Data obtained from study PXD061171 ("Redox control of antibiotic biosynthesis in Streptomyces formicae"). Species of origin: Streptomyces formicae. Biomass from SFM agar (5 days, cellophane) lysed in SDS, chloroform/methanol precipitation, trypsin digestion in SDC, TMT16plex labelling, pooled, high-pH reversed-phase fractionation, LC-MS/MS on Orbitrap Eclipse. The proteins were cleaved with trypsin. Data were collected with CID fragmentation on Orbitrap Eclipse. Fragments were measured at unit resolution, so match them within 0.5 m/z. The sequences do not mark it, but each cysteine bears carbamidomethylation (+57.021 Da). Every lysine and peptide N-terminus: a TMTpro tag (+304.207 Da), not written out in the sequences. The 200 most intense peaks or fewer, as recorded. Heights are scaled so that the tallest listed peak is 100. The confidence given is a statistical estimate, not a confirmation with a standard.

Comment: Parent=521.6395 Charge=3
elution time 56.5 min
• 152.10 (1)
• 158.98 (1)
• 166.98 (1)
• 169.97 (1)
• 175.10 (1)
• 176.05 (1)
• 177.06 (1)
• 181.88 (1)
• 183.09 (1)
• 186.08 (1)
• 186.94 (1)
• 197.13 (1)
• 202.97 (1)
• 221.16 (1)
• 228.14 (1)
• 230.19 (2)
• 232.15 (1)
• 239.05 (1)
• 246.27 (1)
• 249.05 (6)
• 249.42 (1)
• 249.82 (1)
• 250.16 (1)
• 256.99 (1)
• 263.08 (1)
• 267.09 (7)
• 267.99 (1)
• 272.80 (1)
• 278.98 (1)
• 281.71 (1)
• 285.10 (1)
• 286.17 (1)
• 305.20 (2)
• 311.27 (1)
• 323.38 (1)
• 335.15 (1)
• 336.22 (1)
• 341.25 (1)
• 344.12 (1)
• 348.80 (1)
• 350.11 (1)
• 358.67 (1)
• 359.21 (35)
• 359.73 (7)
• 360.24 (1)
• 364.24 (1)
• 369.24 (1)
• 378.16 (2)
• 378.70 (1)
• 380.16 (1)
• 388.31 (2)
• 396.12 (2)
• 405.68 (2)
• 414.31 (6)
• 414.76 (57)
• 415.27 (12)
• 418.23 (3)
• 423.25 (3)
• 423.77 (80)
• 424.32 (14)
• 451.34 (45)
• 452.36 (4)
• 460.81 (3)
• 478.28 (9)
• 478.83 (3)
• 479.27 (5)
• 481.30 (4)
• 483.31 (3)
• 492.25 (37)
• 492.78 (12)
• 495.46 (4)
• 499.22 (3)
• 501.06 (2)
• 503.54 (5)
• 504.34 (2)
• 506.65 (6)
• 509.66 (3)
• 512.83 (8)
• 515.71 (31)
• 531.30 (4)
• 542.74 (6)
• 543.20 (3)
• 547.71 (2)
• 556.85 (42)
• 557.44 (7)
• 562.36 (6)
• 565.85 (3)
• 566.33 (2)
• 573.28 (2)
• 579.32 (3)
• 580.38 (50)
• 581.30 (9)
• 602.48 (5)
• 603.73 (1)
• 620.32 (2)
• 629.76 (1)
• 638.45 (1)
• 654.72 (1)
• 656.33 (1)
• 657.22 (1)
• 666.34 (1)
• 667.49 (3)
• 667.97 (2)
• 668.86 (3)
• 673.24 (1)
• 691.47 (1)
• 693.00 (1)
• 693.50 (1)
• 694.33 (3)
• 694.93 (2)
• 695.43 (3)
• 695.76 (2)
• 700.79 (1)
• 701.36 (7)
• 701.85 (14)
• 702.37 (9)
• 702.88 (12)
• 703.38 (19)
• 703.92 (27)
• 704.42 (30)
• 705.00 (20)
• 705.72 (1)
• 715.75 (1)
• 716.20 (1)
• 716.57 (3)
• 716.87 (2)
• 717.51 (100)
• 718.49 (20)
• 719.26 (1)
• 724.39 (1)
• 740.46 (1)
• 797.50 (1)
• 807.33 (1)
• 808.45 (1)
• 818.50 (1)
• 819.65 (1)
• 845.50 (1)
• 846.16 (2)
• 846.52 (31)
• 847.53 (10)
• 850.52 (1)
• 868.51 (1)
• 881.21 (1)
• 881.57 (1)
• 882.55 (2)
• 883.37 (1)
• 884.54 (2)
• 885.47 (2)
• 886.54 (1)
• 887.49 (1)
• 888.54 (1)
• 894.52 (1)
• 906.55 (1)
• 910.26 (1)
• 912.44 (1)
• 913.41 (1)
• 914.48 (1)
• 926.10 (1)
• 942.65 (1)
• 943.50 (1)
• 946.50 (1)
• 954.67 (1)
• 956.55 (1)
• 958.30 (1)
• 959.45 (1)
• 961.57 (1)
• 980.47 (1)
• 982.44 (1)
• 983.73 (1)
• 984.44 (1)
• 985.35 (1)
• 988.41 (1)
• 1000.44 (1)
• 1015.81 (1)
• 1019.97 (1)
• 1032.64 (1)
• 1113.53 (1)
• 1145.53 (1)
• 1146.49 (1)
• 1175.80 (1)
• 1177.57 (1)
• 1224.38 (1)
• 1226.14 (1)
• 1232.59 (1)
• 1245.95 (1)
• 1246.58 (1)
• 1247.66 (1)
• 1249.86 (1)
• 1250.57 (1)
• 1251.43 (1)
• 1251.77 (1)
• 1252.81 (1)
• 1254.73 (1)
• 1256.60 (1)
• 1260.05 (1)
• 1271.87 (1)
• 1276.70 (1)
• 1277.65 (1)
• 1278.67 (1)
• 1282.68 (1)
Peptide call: LLADEHEK
ID confidence: near certain, 99%
PTMs: only the fixed ones | Matched intensity: 57% | Cleavages seen: 6 of 7 | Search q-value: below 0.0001 | Source protein: 2',3'-cyclic-nucleotide 2'-phosphodiesterase (KY5_1974, A0A291Q5V7) | Position in protein: 359-366 | Species: Streptomyces formicae | Neutral mass: 1561.897 Da
Marked peaks: 359.21 b4²⁺ | 414.76 b5-H2O²⁺ or y4-H2O²⁺ | 418.23 b1 | 423.77 y4²⁺ or b5²⁺ | 451.34 y1 | 452.36 y1 iso1 | 481.30 y5²⁺ | 483.31 b6-H2O²⁺ | 492.25 b6²⁺ | 515.71 prec-H2O³⁺ | 531.30 b2 | 556.85 b7²⁺ | 562.36 y2-H2O | 573.28 y7²⁺ | 580.38 y2 | 581.30 y2 iso1 | 602.48 b3 | 717.51 y3 or b4 | 846.52 y4 or b5